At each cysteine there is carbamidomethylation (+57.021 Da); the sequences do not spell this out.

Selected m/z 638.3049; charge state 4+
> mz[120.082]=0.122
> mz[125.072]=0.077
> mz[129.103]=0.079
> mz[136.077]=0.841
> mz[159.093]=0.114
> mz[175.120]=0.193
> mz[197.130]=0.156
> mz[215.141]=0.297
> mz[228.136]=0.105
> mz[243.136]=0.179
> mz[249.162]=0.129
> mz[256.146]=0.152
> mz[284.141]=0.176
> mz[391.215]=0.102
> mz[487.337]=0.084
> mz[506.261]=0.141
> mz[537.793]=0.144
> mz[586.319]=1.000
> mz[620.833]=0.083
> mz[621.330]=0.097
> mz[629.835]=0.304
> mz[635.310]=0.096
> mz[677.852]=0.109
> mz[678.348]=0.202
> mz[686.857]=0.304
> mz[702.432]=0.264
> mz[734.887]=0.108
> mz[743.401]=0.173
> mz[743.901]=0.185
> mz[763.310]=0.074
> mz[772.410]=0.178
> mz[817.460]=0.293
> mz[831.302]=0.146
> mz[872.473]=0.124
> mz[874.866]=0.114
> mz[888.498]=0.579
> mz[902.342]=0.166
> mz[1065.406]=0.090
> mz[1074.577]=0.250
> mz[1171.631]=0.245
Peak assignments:
- immonium Y, 136.077
- immonium W, 159.093
- y1, 175.120
- a2, 215.141
- int. LN, 228.136
- b2, 243.136
- int. PW-CO, 256.146
- int. PW, 284.141
- y10 3+, 391.215
- y4, 487.337
- y9 2+, 537.793
- y10 2+, 586.319
- y11-H2O 2+, 620.833
- y11-H2O 2+ M+1, 621.330
- y11 2+, 629.835
- y12-H2O 2+, 677.852
- y12-NH3 2+, 678.348
- y12 2+, 686.857
- y6, 702.432
- y13-NH3 2+, 734.887
- y13 2+, 743.401
- y13 2+ M+1, 743.901
- y7, 817.460
- b7, 831.302
- y8, 888.498
- b8, 902.342
- b9, 1065.406
- y9, 1074.577
- y10, 1171.631
Candidates, best first:
  LEENDDDAYLNSPWADNTALKR	0.99
PTMs: none; Elemental formula: C109H164N30O41; Calculated mass: 2549.1670 Da; Mass error: +9.2 ppm; Protein: Cilia- and flagella-associated protein 298 (CFAP298, P57076); Position in protein: 256-277; Protein's organism: Homo sapiens; Neutral mass: 2549.190 Da

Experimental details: The sample analysed here came from Homo sapiens. Proteolysis: trypsin. Precursor fragmentation: HCD.